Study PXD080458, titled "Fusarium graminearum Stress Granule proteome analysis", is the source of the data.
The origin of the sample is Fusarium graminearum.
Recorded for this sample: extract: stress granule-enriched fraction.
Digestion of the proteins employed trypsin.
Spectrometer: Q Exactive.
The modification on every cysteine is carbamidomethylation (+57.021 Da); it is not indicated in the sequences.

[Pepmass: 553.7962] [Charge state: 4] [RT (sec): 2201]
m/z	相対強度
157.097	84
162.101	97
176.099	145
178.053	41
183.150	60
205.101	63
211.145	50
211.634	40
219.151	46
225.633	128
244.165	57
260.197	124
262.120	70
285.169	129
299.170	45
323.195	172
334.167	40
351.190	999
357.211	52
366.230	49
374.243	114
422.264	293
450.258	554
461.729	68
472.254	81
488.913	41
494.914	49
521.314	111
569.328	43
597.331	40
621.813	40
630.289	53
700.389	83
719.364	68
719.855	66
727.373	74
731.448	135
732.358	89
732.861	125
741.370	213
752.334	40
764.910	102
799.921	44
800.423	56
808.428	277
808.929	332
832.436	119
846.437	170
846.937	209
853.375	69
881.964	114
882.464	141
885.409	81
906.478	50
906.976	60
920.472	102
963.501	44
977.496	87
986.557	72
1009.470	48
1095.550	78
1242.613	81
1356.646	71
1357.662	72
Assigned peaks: y2 +IK = 260.197, y3 +N = 374.243, y4 +F = 521.314, y6 +PL = 731.448, y6 2+ = 366.230, y9 +PGT = 986.557, y12 2+ +EQR = 700.389, y13 2+ +E = 764.910, y14 2+ +S = 808.428, y15 2+ +F = 881.964, b3 +RGH = 351.190, b3 2+ = 176.099, b4 +V = 450.258, b4 2+ = 225.633, b5 +F = 597.331, b5 2+ = 299.170, b13 2+ = 741.370, b15 2+ +PL = 846.437, y3-NH3 = 357.211, y14-NH3 2+ = 799.921, b3-NH3 = 334.167, b13-H2O 2+ = 732.358, b13-NH3 2+ = 732.861, a3 = 323.195, a4 = 422.264, int. PL-CO = 183.150, int. PL = 211.145, int. FN = 262.120, int. QR = 285.169, int. PLFN = 472.254, y14-NH3 2+ iso1 = 800.423, y14 2+ iso1 = 808.929, b15 2+ iso1 = 846.937, y15 2+ iso1 = 882.464
Top hit: RGHVFSEEQRPGTPLFNIK (99%)
Elemental formula: C99H154N30O28 | Calculated monoisotopic mass: 2211.1549 Da | Bond coverage: 10 of 18 | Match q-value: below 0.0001 | Protein: Elongation factor 2 (FUG_LOCUS187912, A0A2H3G3C5) | Position in protein: 752-770 | Protein's organism: Gibberella zeae | Neutral mass: 2211.156 Da